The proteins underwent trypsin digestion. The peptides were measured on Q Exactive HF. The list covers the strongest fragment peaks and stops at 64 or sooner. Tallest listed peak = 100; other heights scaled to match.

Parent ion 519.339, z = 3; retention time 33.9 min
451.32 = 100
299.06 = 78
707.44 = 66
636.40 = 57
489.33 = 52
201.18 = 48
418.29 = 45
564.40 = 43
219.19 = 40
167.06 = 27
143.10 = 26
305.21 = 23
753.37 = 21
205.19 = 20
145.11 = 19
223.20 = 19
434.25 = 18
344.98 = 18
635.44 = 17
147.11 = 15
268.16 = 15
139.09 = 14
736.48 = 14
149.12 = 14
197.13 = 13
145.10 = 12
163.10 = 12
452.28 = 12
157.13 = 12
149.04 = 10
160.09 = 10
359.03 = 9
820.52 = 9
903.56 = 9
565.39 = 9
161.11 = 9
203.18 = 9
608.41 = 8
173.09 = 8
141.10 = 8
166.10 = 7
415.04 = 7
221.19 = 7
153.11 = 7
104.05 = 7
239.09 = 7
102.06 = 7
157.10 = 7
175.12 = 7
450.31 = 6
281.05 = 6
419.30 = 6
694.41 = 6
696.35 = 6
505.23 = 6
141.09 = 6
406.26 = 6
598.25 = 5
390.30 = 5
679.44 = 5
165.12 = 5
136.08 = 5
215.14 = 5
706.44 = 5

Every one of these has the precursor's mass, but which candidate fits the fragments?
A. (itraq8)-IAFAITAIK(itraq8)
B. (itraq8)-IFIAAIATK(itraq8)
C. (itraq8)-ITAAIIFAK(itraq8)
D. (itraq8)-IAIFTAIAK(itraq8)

Candidate A.

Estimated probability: 99%
Assigned peaks:
y1+	451.32
b4+	707.44
b3+	636.40
b2+	489.33
b1+	418.29
y2+	564.40
whole tag	305.21
y3+	635.44
y4+	736.48
b5+	820.52
b6-H2O+	903.56
a3+	608.41
a1+	390.30
a4+	679.44